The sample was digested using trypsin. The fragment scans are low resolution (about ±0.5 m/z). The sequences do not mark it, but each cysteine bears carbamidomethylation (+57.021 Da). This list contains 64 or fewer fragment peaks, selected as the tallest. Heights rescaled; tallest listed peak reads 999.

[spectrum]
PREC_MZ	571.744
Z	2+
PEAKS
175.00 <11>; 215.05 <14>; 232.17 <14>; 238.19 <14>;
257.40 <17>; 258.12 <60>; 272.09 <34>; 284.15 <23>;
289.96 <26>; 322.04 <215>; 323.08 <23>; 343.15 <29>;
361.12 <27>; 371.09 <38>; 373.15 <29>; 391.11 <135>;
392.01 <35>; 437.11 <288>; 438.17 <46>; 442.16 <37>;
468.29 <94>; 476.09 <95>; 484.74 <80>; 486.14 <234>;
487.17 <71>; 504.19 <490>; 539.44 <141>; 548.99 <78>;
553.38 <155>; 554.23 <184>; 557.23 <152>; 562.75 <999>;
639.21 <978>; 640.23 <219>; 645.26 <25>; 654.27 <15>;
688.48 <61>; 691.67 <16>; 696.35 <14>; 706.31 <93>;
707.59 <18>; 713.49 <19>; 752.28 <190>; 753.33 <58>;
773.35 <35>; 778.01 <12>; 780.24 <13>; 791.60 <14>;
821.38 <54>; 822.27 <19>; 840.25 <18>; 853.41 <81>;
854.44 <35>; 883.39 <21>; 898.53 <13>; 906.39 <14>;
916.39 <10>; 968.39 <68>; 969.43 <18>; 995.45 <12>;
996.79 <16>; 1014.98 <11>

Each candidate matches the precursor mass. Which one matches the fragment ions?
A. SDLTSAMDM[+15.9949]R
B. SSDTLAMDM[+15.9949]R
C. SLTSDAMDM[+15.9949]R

The answer is B, SSDTLAMDM[+15.9949]R. Matching the b and y ions to the spectrum gives 8 for A, 13 for B and 8 for C.

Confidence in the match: 99%
Ion assignments:
272.09	b3-H2O+
289.96	b3+
322.04	y2+
373.15	b4-H2O+
391.11	b4+
392.01	b4+ 13C
437.11	y3+
438.17	y3+ 13C
484.74	y8++
486.14	b5-H2O+
504.19	b5+
557.23	b6-H2O+
562.75	precursor-H2O++
639.21	y5+
640.23	y5+ 13C
706.31	b7+
752.28	y6+
753.33	y6+ 13C
821.38	b8+
822.27	b8+ 13C
853.41	y7+
854.44	y7+ 13C